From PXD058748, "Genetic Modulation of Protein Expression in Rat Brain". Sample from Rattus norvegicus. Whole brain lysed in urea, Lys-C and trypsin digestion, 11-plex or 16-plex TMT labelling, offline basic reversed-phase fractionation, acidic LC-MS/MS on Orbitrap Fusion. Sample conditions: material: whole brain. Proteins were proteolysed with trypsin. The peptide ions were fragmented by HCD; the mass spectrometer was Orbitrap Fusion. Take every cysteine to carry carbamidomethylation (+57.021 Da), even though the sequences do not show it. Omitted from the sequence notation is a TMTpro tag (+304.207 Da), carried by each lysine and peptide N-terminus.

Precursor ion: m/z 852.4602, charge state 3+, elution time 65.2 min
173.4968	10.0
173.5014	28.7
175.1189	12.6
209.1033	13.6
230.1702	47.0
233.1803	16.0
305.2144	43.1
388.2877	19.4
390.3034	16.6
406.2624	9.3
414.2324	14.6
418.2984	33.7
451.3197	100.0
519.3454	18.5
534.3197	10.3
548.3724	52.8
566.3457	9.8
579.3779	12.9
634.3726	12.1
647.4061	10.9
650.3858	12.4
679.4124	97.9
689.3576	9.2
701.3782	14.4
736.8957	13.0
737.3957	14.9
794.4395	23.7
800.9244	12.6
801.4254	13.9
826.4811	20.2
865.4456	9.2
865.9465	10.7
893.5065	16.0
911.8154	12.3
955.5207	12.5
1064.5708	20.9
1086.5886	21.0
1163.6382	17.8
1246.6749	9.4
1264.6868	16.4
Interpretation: LTMGSVGGGVTHAQEFPMK
Confidence: firm
Also possible: none found
Formula: C100[13C]14H185N25[15N]4O32S2
Calculated monoisotopic mass: 2554.3533 Da
Intensity explained: 64%
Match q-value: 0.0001
From protein: Leucine zipper putative tumor suppressor 3 (Lzts3, Q8K1Q4)
Species: Rattus norvegicus
Measured neutral mass: 2554.359 Da
Order not fixed by the main ion series: G4-S5, P17-M18
Matched peaks: 451.3197: y1; 679.4124: y3; 826.4811: y4; 955.5207: y5; 418.2984: b1; 519.3454: b2; 650.3858: b3; 794.4395: b5; 893.5065: b6; 1064.5708: b9; 1163.6382: b10; 1264.6868: b11; 701.3782: b12 2+; 736.8957: b13 2+; 800.9244: b14 2+; 865.4456: b15 2+; 737.3957: y10-H2O 2+; 1246.6749: b11-H2O; 390.3034: a1; 209.1033: int. HA; 305.2144: whole tag; 801.4254: b14 2+ M+1; 865.9465: b15 2+ M+1